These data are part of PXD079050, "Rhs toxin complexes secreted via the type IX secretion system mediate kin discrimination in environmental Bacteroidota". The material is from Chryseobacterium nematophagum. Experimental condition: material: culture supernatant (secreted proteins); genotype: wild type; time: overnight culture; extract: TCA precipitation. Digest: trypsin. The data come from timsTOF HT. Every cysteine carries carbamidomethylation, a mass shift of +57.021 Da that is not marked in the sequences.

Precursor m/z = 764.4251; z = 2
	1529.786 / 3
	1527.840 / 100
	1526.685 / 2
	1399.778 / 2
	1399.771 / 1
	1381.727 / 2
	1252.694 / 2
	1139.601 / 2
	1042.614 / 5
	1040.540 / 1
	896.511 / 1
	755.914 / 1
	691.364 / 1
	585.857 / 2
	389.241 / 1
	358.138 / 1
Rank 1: GANDKPKTDIVLEK, 99%
Modifications: none; Calculated mass: 1526.8304 Da; Mass error: +3.4 ppm; Backbone bonds with an ion: 7 of 13; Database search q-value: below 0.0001; Observed mass: 1526.836 Da; Order taken from the database: G1-A2, N3-D4, P6-I10
Assigned peaks: b4 (358.138), y3 (389.241), y10++ (585.857), b13++ (691.364), precursor-NH3++ (755.914), b10 (1040.540), y9 (1042.614), b11 (1139.601), b12 (1252.694), b13 (1381.727), y12 (1399.778), precursor (1527.840)